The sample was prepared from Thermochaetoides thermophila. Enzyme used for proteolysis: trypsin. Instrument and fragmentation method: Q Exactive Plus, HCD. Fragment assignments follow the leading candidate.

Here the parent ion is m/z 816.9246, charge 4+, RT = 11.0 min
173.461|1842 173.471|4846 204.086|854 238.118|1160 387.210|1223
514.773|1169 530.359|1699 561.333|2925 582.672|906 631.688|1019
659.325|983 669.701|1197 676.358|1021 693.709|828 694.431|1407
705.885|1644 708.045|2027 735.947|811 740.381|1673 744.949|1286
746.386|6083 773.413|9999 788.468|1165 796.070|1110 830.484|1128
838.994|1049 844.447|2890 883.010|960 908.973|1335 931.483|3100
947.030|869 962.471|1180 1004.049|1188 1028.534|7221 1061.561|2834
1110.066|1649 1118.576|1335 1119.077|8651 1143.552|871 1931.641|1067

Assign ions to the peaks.
561.333 -> y5, 676.358 -> y6, 773.413 -> y7, 387.210 -> y7 2+, 844.447 -> y8, 931.483 -> y9, 1028.534 -> y10, 514.773 -> y10 2+, 1143.552 -> y11, 530.359 -> b3 2+, 694.431 -> b6 2+, 744.949 -> b7 2+, 788.468 -> b8 2+, 838.994 -> b9 2+, 947.030 -> b11 2+, 631.688 -> b11 3+, 1004.049 -> b12 2+, 669.701 -> b12 3+, 1061.561 -> b13 2+, 708.045 -> b13 3+, 1119.077 -> b14 2+, 746.386 -> b14 3+, 735.947 -> b7-H2O 2+, 830.484 -> b9-NH3 2+, 1110.066 -> b14-H2O 2+

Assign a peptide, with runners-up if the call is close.
1. [TMT6plex]-K[TMT6plex]K[TMT6plex]DEAQTSTSENDDPSAPDTITAR	secure, 99%

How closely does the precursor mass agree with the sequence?
The calculated m/z equals 816.9254; accordingly, the error equals -1.0 ppm.

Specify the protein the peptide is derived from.
Metallo-beta-lactamase domain-containing protein (CTHT_0035210, G0S6Q4, Chaetomium thermophilum), residues 268 to 291.

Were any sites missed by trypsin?
Yes; the enzyme missed 2, after K1 and K2.

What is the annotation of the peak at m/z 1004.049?
m/z 1004.049: b12 2+, the first 12 residues (KKDEAQTSTSEN), charge 2+.